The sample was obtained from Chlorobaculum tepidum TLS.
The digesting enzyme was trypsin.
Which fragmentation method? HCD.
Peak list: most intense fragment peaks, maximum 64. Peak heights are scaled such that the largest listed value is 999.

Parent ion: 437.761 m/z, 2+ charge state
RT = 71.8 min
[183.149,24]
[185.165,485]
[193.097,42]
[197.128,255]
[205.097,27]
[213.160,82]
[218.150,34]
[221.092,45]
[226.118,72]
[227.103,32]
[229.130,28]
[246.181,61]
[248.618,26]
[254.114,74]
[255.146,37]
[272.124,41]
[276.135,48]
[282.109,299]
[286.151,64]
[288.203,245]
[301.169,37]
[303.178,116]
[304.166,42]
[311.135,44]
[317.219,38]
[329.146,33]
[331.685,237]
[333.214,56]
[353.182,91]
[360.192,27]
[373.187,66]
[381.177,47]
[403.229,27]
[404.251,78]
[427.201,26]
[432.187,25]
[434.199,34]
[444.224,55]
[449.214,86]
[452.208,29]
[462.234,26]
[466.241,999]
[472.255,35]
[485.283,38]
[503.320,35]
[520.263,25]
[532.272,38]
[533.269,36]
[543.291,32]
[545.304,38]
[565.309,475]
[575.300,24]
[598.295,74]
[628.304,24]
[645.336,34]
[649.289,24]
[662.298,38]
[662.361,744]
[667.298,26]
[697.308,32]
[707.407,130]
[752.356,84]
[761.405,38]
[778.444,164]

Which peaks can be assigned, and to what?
{"y3 +GAR": 303.178, "y4 +Y": 466.241, "y5 +V": 565.309, "y6 +P": 662.361, "y6++": 331.685, "b2 +LV": 213.160, "y2-NH3": 229.130, "y3-NH3": 286.151, "y4-NH3": 449.214, "y6-NH3": 645.336, "a2": 185.165, "YG-CO internal": 193.097, "VP internal": 197.128, "YG internal": 221.092, "PVY internal": 360.192}

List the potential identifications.
LVPVYGAR, 99%

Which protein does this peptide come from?
FtsQ protein, putative (CT0032, Q8KGD6), residues 171 to 178.

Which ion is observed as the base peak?
For m/z 466.241, the assignment is y4: the last 4 residues (YGAR), charge 1+.

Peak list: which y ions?
y3, y4, y5 and y6.

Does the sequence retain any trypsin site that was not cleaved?
Missed cleavages: none.